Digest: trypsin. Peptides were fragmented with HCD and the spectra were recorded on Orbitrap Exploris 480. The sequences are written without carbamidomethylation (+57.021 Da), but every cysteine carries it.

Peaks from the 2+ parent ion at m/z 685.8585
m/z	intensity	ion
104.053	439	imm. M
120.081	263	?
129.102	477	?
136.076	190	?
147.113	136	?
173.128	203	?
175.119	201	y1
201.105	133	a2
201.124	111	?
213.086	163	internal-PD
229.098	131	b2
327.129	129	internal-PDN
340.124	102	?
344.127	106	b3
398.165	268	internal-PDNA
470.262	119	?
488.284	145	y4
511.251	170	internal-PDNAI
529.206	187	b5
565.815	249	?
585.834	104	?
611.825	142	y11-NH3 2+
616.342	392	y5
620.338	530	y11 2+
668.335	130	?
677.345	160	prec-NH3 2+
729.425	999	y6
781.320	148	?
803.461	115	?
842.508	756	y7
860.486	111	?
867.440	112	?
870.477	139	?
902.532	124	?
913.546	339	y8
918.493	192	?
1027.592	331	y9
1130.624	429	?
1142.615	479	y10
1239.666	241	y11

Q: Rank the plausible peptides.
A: MPDNAIIQEIAR 99%

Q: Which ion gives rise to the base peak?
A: Ion: y6. m/z: 729.425. Corresponds to the last 6 residues (IQEIAR), charge 1+.

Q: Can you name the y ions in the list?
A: y1, y4, y5, y6, y7, y8, y9, y10 and y11.

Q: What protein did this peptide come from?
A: Threonylcarbamoyl-AMP synthase (DWW10_18790, A0A412XY20, Bacteroides intestinalis), residues 120 to 131 (not unique: other genes encoding it, 4).